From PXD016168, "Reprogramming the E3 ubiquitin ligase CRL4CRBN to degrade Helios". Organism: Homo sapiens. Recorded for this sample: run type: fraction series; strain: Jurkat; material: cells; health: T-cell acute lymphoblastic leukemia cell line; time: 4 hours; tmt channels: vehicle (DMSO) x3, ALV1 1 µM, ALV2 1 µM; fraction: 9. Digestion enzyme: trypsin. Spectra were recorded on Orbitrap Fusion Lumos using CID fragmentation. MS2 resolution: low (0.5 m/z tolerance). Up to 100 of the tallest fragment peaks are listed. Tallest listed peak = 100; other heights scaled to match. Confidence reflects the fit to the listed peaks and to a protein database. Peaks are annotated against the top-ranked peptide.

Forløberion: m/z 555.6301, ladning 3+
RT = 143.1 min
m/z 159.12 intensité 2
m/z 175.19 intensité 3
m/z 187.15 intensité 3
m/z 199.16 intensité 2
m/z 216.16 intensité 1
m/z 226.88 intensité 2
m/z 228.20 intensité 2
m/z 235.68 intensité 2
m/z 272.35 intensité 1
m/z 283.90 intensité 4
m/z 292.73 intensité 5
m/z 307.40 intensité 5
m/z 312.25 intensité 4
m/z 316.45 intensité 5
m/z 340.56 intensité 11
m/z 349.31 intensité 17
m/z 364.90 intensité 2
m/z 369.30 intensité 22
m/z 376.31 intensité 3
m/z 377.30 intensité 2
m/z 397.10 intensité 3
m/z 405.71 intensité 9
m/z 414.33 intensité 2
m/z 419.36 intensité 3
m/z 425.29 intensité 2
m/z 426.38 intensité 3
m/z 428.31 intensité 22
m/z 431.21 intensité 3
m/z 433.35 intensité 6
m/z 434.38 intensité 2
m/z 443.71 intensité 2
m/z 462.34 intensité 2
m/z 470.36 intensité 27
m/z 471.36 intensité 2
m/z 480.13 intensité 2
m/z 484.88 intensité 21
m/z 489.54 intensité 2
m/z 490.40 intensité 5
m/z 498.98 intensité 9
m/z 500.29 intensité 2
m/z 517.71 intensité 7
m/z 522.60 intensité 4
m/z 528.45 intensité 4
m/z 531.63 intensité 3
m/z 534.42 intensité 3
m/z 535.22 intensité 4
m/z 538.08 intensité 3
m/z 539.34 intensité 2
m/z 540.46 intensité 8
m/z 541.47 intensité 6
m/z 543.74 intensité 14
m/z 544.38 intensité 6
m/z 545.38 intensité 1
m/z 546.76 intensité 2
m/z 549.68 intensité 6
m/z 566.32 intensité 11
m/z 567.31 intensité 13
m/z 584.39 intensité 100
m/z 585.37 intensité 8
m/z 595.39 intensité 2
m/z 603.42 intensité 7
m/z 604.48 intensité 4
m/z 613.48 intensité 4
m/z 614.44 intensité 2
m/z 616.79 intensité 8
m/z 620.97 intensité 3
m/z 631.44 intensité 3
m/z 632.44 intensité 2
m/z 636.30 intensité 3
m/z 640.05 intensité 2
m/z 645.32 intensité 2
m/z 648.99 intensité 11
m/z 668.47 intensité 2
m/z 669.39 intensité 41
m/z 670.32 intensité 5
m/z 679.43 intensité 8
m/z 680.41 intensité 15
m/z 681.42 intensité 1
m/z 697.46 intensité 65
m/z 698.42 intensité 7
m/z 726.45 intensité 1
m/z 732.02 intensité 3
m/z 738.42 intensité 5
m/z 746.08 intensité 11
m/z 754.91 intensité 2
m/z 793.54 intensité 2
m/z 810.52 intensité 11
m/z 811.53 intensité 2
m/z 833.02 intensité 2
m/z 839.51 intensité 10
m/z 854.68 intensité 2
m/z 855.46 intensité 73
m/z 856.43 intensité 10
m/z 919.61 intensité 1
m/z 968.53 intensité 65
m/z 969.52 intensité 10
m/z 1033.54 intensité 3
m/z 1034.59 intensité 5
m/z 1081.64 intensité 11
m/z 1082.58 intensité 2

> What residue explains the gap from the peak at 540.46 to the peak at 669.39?
For a gap of 128.93, the match is glutamate (E), with residue mass 129.04.

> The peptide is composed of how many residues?
It has 11 residues.

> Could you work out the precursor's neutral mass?
Taking the proton mass 1.00728 off the m/z and then multiplying by 3 gives 1663.868 Da.

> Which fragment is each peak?
175.19 -> y1 | 312.25 -> y2 | 369.30 -> y3 | 470.36 -> y4 | 584.39 -> y5 | 292.73 -> y5²⁺ | 697.46 -> y6 | 810.52 -> y7 | 405.71 -> y7²⁺ | 498.98 -> y8²⁺ | 540.46 -> b2 | 669.39 -> b3 | 855.46 -> b4 | 428.31 -> b4²⁺ | 968.53 -> b5 | 484.88 -> b5²⁺ | 1081.64 -> b6 | 648.99 -> b8²⁺ | 746.08 -> b10²⁺ | 566.32 -> y5-H2O | 567.31 -> y5-NH3 | 679.43 -> y6-H2O | 680.41 -> y6-NH3 | 349.31 -> a1 or y6²⁺ | 159.12 -> Imm-W | 471.36 -> y4 M+1 | 585.37 -> y5 M+1 | 670.32 -> b3 M+1 | 681.42 -> y6-NH3 M+1 | 698.42 -> y6 M+1 | 811.53 -> y7 M+1 | 856.43 -> b4 M+1 | 969.52 -> b5 M+1 | 1082.58 -> b6 M+1

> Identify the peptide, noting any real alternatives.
{"[+229.1629]-FYEWLINTGHR": "near certain"}